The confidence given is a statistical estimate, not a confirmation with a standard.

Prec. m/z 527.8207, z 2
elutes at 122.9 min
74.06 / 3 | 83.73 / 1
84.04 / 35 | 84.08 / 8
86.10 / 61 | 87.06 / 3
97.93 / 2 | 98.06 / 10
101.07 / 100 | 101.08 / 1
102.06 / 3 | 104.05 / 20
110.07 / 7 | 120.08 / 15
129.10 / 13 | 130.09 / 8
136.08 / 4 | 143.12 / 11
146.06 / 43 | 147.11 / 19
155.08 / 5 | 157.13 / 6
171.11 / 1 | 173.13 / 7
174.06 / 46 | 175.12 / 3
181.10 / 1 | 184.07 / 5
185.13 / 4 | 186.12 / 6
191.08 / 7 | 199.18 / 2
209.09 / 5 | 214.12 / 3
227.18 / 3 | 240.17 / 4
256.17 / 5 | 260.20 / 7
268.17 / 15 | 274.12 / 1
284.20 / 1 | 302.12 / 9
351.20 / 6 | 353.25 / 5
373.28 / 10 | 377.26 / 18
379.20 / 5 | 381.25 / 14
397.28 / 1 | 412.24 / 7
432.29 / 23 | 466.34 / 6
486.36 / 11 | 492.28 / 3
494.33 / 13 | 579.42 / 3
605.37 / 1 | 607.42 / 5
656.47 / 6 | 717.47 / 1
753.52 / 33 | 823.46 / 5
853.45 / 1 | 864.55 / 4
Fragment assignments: imm(Q-17) (84.04), imm(K-17) (84.08), imm(L/I) (86.10), imm(Q) (101.07), imm(M) (104.05), y1-18 (129.10), y1-17 (130.09), int(GI-28) (143.12), a1 (146.06), y1 (147.11), int(PG) (155.08), int(GI) (171.11), b1 (174.06), int(II-28) (199.18), int(II) (227.18), y2 (260.20), int(PGI) (268.17), a2 (274.12), int(GII) (284.20), b2 (302.12), y3 (373.28), y7^2 (377.26), int(PGII) (381.25), int(GIIL) (397.28), y4 (486.36), int(PGIIL) (494.33), int(PGIILL) (607.42), y6 (656.47), y7 (753.52), y8-17 (864.55)
ID: [+42.0106]-MQPGIILLK
How sure: very strong
PTMs: acetylation on the N-terminus; Calculated monoisotopic mass: 1053.6256 Da; Precursor error: +1.1 ppm; Explained intensity: 75%; Cleavages seen: 7 of 8; From protein: T-complex protein 1 subunit eta (NEMVEDRAFT_v1g238513, A7RIF0)

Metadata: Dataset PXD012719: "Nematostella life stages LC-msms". The biological material was derived from Nematostella vectensis. The sample was digested using trypsin. The instrument in this experiment was Q Exactive; ions were fragmented by HCD.